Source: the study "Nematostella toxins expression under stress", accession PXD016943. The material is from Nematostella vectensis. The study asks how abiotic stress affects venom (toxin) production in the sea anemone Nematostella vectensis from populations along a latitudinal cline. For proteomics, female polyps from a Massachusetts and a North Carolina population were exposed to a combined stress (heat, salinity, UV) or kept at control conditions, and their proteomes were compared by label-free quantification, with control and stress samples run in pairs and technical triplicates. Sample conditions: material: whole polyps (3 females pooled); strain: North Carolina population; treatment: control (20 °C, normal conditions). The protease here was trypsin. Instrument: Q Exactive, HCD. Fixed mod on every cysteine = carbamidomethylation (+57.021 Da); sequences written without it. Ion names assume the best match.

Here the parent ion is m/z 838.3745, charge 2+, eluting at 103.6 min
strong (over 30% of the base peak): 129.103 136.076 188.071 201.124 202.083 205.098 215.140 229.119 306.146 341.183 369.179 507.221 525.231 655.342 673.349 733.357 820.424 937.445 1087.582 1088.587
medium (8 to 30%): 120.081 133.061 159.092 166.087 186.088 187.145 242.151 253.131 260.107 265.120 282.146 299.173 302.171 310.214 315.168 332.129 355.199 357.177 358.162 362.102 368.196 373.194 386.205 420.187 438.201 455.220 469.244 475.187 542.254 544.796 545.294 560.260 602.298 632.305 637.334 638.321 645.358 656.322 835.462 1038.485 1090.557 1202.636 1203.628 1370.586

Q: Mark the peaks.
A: y1 +W 205.098, y2 +T 306.146, y7 937.445, y8 +T 1038.485, b2 +ID 229.119, b4 +MD 475.187, b11 1370.586, a2 201.124, int. PDK 341.183, int. DMD 362.102, int. PDKQ 469.244, int. PDKQY 632.305, int. PDKQYT 733.357, imm Y 136.076, imm W 159.092

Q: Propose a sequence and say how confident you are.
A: IDMDYTPDKQYTW, probability 0.99

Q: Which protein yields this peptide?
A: Vitellogenin (NEMVEDRAFT_v1g205229, A7S177), residues 995 to 1007.

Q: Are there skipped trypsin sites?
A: 1, located after K9.

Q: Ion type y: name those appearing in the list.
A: y1, y2, y7 and y8.

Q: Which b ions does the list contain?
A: b2, b4 and b11.